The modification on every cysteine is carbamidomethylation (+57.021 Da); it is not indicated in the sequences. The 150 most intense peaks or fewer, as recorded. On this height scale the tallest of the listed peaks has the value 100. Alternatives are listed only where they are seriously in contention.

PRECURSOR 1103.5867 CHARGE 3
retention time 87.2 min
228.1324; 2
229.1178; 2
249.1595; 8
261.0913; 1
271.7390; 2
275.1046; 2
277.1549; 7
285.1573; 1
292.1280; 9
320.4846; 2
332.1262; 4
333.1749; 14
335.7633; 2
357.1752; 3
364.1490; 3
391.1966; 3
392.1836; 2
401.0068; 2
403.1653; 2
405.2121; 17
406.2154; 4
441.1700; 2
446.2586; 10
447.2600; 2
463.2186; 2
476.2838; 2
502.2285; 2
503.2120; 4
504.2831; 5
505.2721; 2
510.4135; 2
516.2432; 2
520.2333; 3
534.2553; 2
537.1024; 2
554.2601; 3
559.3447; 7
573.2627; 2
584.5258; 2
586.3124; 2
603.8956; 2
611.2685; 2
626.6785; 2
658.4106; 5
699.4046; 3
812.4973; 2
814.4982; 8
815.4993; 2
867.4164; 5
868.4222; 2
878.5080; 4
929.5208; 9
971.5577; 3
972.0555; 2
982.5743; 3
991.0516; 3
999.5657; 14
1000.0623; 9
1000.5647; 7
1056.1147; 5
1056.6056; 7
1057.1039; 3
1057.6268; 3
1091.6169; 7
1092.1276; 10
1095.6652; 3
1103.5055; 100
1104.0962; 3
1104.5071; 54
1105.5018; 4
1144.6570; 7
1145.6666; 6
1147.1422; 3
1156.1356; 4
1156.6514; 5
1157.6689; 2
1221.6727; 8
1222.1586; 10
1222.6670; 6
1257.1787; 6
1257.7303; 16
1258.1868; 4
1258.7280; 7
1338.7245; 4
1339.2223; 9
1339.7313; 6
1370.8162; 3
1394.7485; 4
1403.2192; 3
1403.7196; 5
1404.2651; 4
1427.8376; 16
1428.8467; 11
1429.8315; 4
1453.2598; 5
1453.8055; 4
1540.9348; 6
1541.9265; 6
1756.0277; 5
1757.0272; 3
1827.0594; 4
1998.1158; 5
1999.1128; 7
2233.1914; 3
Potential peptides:
#1 LYQVEYAMEAIGNAGSAIGILSKDGVVLIGEK (prob. 99%)
PTMs: none
Chemical formula: C148H242N36O47S
Monoisotopic mass: 3307.7374 Da
Precursor error: +0.3 ppm
Cleavages seen: 24 of 31
Source protein: Proteasome subunit alpha type-4-A (PAC1, O81148)
Protein positions: 18-49
Measured neutral mass: 3307.738 Da
Order not shown by the fragments: L1-Y2, G12-N13, G15-A17, G25-V26, G30-K32
Interpreted peaks:
405.2121,b3
1427.8376,y14
1257.7303,y12
999.5657,y21(2+)
333.1749,y3
1428.8467,y14 iso1
1092.1276,y23(2+) iso1
446.2586,y4
929.5208,y9
292.1280,internal-YQ
1339.2223,y27(2+) iso1
1000.0623,y21(2+) iso1
249.1595,a2
814.4982,y8
1221.6727,y25(2+)
1144.6570,y11
1000.5647,y21(2+) iso2
277.1549,b2
1091.6169,y23(2+)
1258.7280,y12 iso1
559.3447,y5
1999.1128,y21 iso1
1540.9348,y15
1339.7313,y27(2+) iso2
1257.1787,y26(2+)
1541.9265,y15 iso1
1145.6666,y11 iso1
867.4164,b7
1403.7196,y28(2+) iso1
1998.1158,y21
504.2831,b4
1756.0277,y18
1056.1147,y22(2+)
658.4106,y6
1338.7245,y27(2+)
1394.7485,y28-NH3(2+)
1156.1356,y24(2+)
1827.0594,y19
878.5080,y18(2+)
406.2154,b3 iso1
332.1262,internal-AME
357.1752,internal-QVE
1757.0272,y18 iso1
391.1966,internal-YQV
1403.2192,y28(2+)
364.1490,internal-EYA
1147.1422,y24-H2O(2+)
1057.6268,y10
1370.8162,y13
991.0516,y21-NH3(2+)
815.4993,y8 iso1
868.4222,b7 iso1
463.2186,internal-VEYA
447.2600,y4 iso1
403.1653,internal-AMEA
476.2838,a4
229.1178,internal-VE
228.1324,internal-QV
261.0913,internal-ME
285.1573,internal-IGN

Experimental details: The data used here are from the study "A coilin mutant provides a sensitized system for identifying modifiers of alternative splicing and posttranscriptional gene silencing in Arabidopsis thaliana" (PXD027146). Sample organism: Arabidopsis thaliana. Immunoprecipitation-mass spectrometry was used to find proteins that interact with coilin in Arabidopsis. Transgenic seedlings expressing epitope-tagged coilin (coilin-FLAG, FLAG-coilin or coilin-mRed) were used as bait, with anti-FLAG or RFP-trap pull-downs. Proteins were proteolysed with trypsin. How were the spectra acquired? On Q Exactive, using HCD.